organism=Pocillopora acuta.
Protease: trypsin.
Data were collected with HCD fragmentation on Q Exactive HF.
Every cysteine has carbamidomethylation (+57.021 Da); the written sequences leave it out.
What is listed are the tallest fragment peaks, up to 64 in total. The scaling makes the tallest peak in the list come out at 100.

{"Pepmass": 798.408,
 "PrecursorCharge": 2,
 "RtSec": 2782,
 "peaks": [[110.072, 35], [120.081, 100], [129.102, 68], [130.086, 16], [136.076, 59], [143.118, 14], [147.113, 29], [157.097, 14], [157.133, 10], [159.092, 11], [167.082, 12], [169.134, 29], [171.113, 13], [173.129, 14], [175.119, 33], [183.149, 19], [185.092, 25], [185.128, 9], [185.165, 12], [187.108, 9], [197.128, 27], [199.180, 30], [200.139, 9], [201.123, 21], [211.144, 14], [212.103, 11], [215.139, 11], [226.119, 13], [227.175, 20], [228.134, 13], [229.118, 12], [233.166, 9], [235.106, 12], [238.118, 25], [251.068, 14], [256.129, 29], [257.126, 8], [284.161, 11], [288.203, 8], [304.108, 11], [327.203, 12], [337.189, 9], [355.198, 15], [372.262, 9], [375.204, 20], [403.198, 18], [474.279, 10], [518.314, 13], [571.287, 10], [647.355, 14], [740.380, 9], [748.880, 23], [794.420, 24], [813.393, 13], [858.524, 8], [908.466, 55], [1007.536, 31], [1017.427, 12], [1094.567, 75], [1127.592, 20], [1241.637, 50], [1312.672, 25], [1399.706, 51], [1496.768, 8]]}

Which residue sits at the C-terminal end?
Arginine, R.

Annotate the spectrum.
175.119 is y1 +R, 288.203 is y2 +L, 518.314 is y4 +MV, 647.355 is y5 +E, 794.420 is y6 +F, 908.466 is y7 +N, 1007.536 is y8 +V, 1094.567 is y9 +S, 1241.637 is y10 +F, 1312.672 is y11 +A, 1399.706 is y12 +S, 1496.768 is y13 +P, 748.880 is y13^2, 197.128 is b2 +VP, 284.161 is b3 +S, 355.198 is b4 +A, 337.189 is b4-H2O, 571.287 is b6-H2O, 169.134 is a2, 327.203 is a4, 157.097 is internal-PS-CO, 167.082 is internal-PS-H2O, 185.092 is internal-PS, 187.108 is internal-SV, 235.106 is internal-FS, 238.118 is internal-PSA-H2O, 256.129 is internal-PSA, 403.198 is internal-PSAF, 120.081 is imm F

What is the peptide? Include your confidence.
VPSAFSVNFEMVLR
ID confidence: 0.90
Alternative assignments: none in contention

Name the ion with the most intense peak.
The peak at m/z 120.081 belongs to imm F, i.e. the immonium ion of phenylalanine.

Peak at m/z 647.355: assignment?
Identity of m/z 647.355: y5 - the last 5 residues (EMVLR), charge 1+.

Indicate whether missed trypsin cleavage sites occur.
No, none.

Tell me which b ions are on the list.
b2, b3 and b4.